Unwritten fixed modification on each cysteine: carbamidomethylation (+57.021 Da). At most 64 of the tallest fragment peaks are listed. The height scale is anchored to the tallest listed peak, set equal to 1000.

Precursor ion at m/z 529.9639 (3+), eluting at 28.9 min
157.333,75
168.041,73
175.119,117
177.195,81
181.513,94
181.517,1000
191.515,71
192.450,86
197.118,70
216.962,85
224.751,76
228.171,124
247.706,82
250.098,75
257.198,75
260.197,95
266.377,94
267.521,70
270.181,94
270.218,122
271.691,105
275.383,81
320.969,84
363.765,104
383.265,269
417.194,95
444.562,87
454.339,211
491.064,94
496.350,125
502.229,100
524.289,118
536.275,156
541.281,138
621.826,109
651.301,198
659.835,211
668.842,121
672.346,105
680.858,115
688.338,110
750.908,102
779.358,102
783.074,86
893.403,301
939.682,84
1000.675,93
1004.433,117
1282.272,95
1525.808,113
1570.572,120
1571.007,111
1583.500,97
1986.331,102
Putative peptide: VKLLIQNQDEM[+15.9949]IK - confident, 99%
Matched intensity: 25% | Bond coverage: 7 of 12 | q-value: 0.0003 | Observed mass: 1586.870 Da | Order taken from the database: V1-K2, I5-Q6, E10-M11, I12-K13
Explained peaks:
- 893.403: y7
- 454.339: b4
- 651.301: y5
- 536.275: y4
- 228.171: b2
- 524.289: prec-NH3³⁺
- 1004.433: y8-NH3
- 680.858: y11²⁺
- 672.346: y11-NH3²⁺
- 779.358: y6
- 502.229: y8-H2O²⁺
- 260.197: y2

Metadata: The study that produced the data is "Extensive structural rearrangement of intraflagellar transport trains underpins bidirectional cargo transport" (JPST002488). The origin of the sample is Chlamydomonas reinhardtii. The sample: strain: CC-4422 (dhc1b-3, mt+); genotype: dhc1b-3 temperature-sensitive dynein-2 heavy chain mutant; material: cilia; treatment: 34 °C for 10 hours, in situ DSSO cross-linking; medium: Tris-acetate-phosphate (TAP); extract: DSSO cross-linked peptides, size exclusion chromatography fraction; fraction: SEC C4. Protease: trypsin. Spectrometer: Orbitrap Eclipse.